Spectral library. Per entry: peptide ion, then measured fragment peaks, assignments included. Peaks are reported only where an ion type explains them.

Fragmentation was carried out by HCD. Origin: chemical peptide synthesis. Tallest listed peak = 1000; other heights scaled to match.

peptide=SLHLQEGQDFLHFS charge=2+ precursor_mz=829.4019
[110.071,160] [imm. H]
[173.128,16] [a2]
[223.155,14] [int. LH-CO]
[251.150,57] [int. LH]
[253.118,28] [y2]
[285.134,36] [int. HF]
[320.171,49] [b3-H2O]
[338.182,413] [b3]
[372.166,20] [y3-H2O]
[390.177,292] [y3]
[398.218,19] [int. FLH]
[423.272,36] [a4]
[451.266,274] [b4]
[503.262,64] [y4]
[551.328,14] [a5]
[579.324,169] [b5]
[634.819,18] [b11++]
[650.330,129] [y5]
[694.348,24] [b12-H2O++]
[694.840,33] [b12-NH3++]
[703.347,1000] [b12++]
[708.367,174] [b6]
[720.341,34] [y12-H2O++]
[729.344,937] [y12++]
[765.362,82] [y6]
[767.868,15] [b13-H2O++]
[768.369,35] [b13-NH3++]
[776.881,836] [b13++]
[785.884,46] [y13++]
[820.400,384] [p-H2O++]
[950.437,169] [y8]
[1008.472,120] [b9]
[1061.464,20] [y9-H2O]
[1079.482,163] [y9]
[1155.541,80] [b10]
[1189.519,31] [y10-H2O]
[1190.511,102] [y10-NH3]
[1207.536,183] [y10]
[1240.632,16] [a11]
[1268.628,306] [b11]
[1320.625,240] [y11]
[1405.688,17] [b12]
Estimated confidence: 99%

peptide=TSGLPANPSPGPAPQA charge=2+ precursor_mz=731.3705
[198.123,12] [int. PQ-CO]
[218.114,30] [y2]
[226.119,163] [int. PQ]
[228.098,42] [b3-H2O]
[246.109,91] [b3]
[283.140,61] [int. PAN]
[298.139,66] [y3-NH3]
[315.166,1000] [y3]
[323.172,15] [int. PGPA]
[331.197,167] [a4]
[341.183,15] [b4-H2O]
[359.192,165] [b4]
[386.205,13] [y4]
[467.224,25] [int. PANPS]
[483.256,38] [y5]
[507.257,52] [int. PSPGPA]
[509.269,15] [b6-H2O]
[527.283,76] [b6]
[540.278,16] [y6]
[548.287,24] [int. PGPAPQ]
[613.332,33] [a7]
[623.312,57] [b7-H2O]
[624.299,111] [b7-NH3]
[637.330,338] [y7]
[641.325,215] [b7]
[722.371,41] [p-H2O++]
[722.862,68] [p-NH3++]
[724.357,29] [y8]
[804.382,12] [y9-NH3]
[807.400,29] [b9-H2O]
[808.384,42] [b9-NH3]
[821.415,430] [y9]
[825.410,169] [b9]
[935.461,89] [y10]
[979.484,46] [b11]
[1086.526,21] [y12-NH3]
[1103.549,344] [y12]
[1119.575,17] [a13]
[1129.563,42] [b13-H2O]
[1130.550,97] [b13-NH3]
[1147.574,751] [b13]
[1244.624,13] [b14]
Estimated confidence: 99%